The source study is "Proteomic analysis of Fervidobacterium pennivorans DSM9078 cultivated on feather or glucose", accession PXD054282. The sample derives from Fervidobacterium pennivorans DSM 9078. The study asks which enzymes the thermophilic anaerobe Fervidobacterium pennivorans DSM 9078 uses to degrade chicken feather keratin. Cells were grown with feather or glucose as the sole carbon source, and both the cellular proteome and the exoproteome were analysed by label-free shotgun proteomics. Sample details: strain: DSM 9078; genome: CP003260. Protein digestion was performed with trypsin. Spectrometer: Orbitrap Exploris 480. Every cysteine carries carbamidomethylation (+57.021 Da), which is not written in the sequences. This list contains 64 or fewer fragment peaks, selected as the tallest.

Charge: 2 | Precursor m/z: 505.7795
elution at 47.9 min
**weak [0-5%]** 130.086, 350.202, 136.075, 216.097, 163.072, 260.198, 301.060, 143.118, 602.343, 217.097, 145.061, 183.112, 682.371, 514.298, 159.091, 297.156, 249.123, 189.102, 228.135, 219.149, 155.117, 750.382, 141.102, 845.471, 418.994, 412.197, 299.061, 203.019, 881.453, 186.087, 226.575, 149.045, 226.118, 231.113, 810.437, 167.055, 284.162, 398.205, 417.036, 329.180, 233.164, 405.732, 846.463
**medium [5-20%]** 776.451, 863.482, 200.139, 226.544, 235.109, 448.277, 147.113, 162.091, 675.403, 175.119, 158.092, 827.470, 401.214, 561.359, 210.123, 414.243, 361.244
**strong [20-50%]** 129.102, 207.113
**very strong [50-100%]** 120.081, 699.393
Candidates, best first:
#1 FSTNLSTLK - 99%
Elemental formula: C45H75N11O15 | Monoisotopic mass: 1009.5444 Da | Backbone bonds with an ion: 8 of 8 | From protein: Fervidolysin (fls, Q93LQ6) | Neutral mass: 1009.544 Da | Order not fixed by the main ion series: none
Assigned peaks: 120.081 imm(F); 129.102 y1-H2O; 130.086 y1-NH3; 147.113 y1; 200.139 int. NL-CO; 207.113 a2; 216.097 int. TN; 217.097 b2-H2O; 228.135 int. NL; 235.109 b2; 260.198 y2; 329.180 int. TNL; 361.244 y3; 448.277 y4; 561.359 y5; 675.403 y6; 776.451 y7; 845.471 y8-H2O; 846.463 y8-NH3; 863.482 y8